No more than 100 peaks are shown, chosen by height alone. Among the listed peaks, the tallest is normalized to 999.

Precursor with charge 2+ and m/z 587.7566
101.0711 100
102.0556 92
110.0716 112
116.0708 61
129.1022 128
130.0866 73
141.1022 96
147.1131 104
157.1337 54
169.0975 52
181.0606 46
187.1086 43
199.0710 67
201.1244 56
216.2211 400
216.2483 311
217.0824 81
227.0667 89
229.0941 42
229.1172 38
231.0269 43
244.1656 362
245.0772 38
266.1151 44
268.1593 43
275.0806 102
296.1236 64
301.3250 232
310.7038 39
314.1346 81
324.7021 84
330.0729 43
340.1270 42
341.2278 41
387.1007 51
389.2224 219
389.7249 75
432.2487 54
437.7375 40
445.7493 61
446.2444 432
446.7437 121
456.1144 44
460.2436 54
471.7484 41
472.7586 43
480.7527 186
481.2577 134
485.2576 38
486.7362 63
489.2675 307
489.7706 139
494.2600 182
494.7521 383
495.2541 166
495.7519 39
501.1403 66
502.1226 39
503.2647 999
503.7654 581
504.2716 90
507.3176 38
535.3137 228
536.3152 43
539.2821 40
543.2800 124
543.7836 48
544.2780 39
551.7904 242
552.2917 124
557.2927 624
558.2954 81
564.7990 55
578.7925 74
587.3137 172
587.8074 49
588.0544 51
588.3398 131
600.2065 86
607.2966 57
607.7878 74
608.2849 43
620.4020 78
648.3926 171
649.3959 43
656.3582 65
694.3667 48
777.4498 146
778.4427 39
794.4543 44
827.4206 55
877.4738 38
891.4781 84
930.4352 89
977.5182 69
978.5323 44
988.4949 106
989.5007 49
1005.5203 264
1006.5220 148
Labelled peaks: 147.1131 -> y1 | 244.1656 -> y2 | 460.2436 -> y4 | 557.2927 -> y5 | 656.3582 -> y6 | 827.4206 -> y8 | 930.4352 -> y9 | 245.0772 -> b2 | 129.1022 -> y1-H2O | 130.0866 -> y1-NH3 | 539.2821 -> y5-H2O | 227.0667 -> b2-H2O | 330.0729 -> b3-H2O | 387.1007 -> b4-H2O | 501.1403 -> b5-H2O | 502.1226 -> b5-NH3 | 600.2065 -> b6-H2O | 102.0556 -> a1 | 217.0824 -> a2 | 275.0806 -> internal CGN | 296.1236 -> internal PSE-H2O | 314.1346 -> internal PSE | 558.2954 -> y5 iso1
Matches:
  EDCGNVPSEPK	99%
PTMs: none; Molecular formula: C47H75N13O20S; Matched intensity: 21%; Protein match: Sodium/potassium-transporting ATPase subunit beta-1 (Atp1b1, P14094); Species: Mus musculus

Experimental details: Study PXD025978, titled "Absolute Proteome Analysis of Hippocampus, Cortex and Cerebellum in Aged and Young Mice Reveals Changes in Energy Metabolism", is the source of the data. Sample origin: Mus musculus. Conditions of this sample: strain: C57BL/10J; extract: SDS lysate, MED FASP LysC and trypsin digest. Proteins were cut into peptides with trypsin. Measured on Q Exactive HF (HCD).